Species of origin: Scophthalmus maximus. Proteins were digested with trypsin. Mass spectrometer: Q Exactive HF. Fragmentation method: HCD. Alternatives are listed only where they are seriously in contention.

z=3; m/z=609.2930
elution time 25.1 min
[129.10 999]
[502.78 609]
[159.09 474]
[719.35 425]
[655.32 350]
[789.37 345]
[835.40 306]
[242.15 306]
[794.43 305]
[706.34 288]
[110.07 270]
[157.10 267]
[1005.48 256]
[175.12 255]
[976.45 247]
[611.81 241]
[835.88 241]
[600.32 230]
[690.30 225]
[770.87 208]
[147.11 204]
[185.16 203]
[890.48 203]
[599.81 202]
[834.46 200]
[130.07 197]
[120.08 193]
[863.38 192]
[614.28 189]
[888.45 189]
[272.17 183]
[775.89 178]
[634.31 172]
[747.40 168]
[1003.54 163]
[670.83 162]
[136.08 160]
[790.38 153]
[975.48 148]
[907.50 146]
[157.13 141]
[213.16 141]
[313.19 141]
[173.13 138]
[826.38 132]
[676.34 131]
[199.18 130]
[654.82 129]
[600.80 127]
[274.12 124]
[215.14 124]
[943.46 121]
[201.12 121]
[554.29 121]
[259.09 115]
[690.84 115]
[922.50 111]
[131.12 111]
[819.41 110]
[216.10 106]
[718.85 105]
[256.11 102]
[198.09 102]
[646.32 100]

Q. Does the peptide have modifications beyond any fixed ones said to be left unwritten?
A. None.

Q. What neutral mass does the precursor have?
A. M = (m/z − 1.00728) × 3 = 1824.857 Da.

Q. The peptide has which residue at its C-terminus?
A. Arginine, written R.

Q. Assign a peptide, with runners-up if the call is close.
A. GVEEAIDSHVVAEDEAR (firm, 99%)

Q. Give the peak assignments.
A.
129.10	a2
789.37	y7
835.40	y15(2+)
706.34	y13(2+)
110.07	imm(H)
157.10	b2
175.12	y1
690.30	y6
770.87	y14(2+)
614.28	y11(2+)
888.45	y8
670.83	y12(2+)
826.38	b16(2+)

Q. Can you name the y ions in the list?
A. y1, y6, y7, y8, y11, y12, y13, y14 and y15.

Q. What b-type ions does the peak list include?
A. b2 and b16.